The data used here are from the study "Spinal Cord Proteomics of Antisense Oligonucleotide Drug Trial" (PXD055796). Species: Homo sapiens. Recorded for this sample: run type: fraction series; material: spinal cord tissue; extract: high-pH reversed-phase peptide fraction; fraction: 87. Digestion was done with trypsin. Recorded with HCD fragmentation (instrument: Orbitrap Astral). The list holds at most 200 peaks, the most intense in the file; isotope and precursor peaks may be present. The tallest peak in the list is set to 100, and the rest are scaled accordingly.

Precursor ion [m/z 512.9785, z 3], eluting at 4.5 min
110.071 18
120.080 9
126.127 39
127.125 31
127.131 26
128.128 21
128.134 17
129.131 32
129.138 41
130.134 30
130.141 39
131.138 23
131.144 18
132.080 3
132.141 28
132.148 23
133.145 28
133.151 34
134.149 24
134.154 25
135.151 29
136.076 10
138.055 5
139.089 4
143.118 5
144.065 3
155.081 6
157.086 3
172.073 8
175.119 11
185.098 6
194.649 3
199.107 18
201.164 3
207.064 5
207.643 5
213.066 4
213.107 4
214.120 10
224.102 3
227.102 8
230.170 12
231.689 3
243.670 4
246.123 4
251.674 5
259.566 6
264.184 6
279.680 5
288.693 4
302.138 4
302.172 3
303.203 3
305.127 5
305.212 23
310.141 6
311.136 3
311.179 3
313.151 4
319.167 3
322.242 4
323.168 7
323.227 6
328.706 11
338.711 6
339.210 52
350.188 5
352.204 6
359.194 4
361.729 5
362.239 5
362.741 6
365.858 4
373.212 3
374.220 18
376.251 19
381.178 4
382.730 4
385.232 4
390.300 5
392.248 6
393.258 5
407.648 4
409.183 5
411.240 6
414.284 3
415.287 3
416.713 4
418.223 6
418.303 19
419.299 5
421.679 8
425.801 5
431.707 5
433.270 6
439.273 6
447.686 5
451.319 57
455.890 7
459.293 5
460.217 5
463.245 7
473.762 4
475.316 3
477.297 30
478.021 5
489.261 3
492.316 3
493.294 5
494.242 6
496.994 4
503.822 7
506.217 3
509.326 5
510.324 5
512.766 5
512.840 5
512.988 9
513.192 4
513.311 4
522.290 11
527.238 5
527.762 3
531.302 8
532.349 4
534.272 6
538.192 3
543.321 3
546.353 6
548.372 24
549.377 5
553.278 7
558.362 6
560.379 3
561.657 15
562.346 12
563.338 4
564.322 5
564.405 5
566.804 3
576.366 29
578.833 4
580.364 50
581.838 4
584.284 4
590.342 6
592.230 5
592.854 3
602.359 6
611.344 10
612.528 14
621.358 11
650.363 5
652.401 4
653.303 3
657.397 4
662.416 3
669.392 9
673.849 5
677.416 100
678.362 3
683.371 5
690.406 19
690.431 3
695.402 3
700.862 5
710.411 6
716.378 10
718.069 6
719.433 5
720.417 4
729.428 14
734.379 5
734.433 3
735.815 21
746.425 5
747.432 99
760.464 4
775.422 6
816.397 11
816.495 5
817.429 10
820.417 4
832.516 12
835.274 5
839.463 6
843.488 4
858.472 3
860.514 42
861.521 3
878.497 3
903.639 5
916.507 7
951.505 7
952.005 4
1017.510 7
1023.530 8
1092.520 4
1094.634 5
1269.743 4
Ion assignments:
ion	m/z
y3	677.416
b5	747.432
y1	451.319
y3++	339.210
y2	580.364
b6	860.514
tag reporter	129.138
tag reporter	126.127
tag reporter	130.141
tag reporter	133.151
tag reporter	129.131
tag reporter	127.125
tag reporter	130.134
b2	477.297
b3	576.366
tag reporter	135.151
tag reporter	133.145
tag reporter	132.141
tag reporter	127.131
tag reporter	134.154
a3	548.372
tag reporter	134.149
intact tag	305.212
tag reporter	131.138
tag reporter	132.148
tag reporter	128.128
b1	376.251
b4	690.406
tag reporter	131.144
int PE-CO	199.107
tag reporter	128.134
b5-H2O	729.428
y2-H2O	562.346
a6	832.516
int VN	214.120
int PE	227.102
int NG	172.073
b3-H2O	558.362
b2-H2O	459.293
a3 M+1	549.377
a5	719.433
y2-NH3	563.338
b6-NH3	843.488
a4	662.416
b6 M+1	861.521
Suggested sequence: (+304.21)-ATVNGLPEK(+304.21), probability 99%
Monoisotopic mass: 1535.9168 Da
Precursor error: -2.1 ppm
Matched intensity: 57%
Backbone bonds with an ion: 8 of 8
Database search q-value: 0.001
From protein: Leukocyte-associated immunoglobulin-like receptor 1 (LAIR1, Q6GTX8)
Order taken from the database: none